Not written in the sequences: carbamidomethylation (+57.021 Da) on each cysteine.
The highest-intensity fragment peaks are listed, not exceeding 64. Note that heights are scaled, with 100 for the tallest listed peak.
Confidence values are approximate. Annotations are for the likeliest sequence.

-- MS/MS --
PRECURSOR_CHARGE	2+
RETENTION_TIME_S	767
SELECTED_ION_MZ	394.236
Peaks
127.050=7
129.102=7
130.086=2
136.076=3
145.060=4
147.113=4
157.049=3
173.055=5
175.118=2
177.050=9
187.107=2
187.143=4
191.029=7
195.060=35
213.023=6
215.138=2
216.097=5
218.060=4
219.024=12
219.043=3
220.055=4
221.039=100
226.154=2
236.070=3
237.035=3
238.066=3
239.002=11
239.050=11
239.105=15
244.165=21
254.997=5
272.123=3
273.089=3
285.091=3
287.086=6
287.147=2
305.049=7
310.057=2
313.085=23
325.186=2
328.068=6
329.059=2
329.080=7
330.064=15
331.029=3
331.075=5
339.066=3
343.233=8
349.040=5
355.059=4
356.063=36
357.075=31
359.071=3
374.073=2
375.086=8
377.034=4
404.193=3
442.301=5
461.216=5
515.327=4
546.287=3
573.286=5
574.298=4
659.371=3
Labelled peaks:
y1-H2O	129.102
y1-NH3	130.086
y1	147.113
y5	546.287
y6	659.371
Top hit: KISPQSK, 0.50; KLANDVK, 0.05; KLQAEAK, 0.05
Precursor neutral mass: 786.457 Da

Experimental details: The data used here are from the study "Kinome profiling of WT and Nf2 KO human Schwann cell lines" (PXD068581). The sample was obtained from Homo sapiens. Conditions of this sample: strain: hTERT ipn02.3 2lambda Schwann cell line; material: cultured Schwann cells; genotype: NF2 knockout; clone: NF2 knockout clone 3; medium: DMEM with 10% fetal bovine serum; extract: multiplexed kinase inhibitor bead (MIB) enrichment. The peptides result from digestion with trypsin. Spectra were recorded on Q Exactive HF using HCD fragmentation.